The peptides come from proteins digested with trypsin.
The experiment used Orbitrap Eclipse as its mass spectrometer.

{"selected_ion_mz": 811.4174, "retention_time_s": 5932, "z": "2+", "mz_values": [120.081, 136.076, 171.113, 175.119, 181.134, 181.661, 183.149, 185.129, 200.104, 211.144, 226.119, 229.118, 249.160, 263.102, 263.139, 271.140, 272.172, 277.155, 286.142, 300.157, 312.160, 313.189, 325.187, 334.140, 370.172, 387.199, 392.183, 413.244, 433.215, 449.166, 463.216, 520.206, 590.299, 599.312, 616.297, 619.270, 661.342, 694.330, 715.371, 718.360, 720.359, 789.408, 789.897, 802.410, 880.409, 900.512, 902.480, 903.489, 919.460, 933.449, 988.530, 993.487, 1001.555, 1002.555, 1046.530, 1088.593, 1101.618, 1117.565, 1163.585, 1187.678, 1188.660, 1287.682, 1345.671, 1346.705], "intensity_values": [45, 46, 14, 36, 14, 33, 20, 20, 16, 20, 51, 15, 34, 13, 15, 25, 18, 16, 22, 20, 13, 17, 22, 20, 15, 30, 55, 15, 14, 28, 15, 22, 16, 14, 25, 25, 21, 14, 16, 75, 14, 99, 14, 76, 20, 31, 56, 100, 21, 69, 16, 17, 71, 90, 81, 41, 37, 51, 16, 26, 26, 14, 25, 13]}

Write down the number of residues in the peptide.
Residue count: 14.

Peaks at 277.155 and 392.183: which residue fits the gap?
The observed gap, 115.028, agrees with the residue mass of aspartate (D), 115.027.

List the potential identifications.
YLDLALMSVTQPDR (very strong, 99%)

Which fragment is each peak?
136.076 imm(Y), 175.119 y1+, 249.160 a2+, 277.155 b2+, 300.157 int DLA, 370.172 y3-NH3+, 387.199 y3+, 392.183 b3+, 616.297 y5+, 715.371 y6+, 802.410 y7+, 933.449 y8+, 988.530 b9-H2O+, 1046.530 y9+, 1117.565 y10+, 1345.671 y12+

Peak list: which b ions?
b2 and b3.

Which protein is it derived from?
Probable multifunctional mycocerosic acid synthase membrane-associated Mas (mas, I6Y231), residues 1680 to 1693.

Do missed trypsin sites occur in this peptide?
Missed cleavages: none.